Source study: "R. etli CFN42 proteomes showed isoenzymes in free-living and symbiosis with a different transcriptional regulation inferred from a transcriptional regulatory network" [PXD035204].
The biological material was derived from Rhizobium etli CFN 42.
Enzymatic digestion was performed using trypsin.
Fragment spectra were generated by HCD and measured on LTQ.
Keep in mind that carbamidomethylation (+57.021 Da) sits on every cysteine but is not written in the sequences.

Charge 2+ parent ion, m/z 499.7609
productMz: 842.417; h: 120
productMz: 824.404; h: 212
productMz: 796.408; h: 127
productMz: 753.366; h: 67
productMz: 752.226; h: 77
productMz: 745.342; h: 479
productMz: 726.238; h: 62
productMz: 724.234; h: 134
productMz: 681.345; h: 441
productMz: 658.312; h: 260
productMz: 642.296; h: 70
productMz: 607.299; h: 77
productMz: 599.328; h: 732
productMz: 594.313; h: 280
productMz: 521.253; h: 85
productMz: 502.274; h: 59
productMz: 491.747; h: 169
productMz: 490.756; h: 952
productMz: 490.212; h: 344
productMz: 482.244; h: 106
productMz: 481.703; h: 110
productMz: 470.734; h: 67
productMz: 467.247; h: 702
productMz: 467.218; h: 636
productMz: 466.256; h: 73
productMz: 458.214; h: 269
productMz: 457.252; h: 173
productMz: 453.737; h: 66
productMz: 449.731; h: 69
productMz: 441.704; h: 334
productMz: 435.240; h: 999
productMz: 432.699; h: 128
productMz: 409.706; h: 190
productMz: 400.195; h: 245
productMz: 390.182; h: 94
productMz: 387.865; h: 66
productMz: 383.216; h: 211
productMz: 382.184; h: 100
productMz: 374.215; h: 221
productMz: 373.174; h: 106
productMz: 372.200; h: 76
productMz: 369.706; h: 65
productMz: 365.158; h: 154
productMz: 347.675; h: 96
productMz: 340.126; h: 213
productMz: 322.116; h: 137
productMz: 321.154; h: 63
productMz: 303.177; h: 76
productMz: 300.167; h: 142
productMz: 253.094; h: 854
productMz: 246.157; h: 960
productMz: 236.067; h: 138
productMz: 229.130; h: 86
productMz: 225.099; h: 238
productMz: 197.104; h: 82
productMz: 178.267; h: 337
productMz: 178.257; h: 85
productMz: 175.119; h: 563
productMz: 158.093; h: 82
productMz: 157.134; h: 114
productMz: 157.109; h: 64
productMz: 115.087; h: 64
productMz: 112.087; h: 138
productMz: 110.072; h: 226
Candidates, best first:
  EGGRPQQAR, 99%
Molecular formula: C39H67N17O14; Precursor mass error: +1.9 ppm; Matched intensity: 40%; Cleavages seen: 6 of 8; Protein: ATP-dependent DNA helicase protein (mgpS, Q2K320); Order not shown by the fragments: G2-R4
Marked peaks:
435.240  y8^2
246.157  y2
490.756  parent-H2O^2
599.328  y5
175.119  y1
400.195  b4
374.215  y3
824.404  b8
300.167  y5^2
112.087  Imm-R-NH3
796.408  a8
382.184  b4-H2O
229.130  y2-NH3
158.093  y1-NH3
607.299  b6-H2O
372.200  a4
753.366  b7
369.706  y6-NH3^2
157.109  y1-H2O
502.274  y4
Further peaks fit a co-eluting peptide: DHSHM(+15.99)AAGR, charge 2, m/z 499.22; its peaks: b2 253.094, y3 303.177, b3 340.126, y5 521.253, y6 658.312, y7 745.342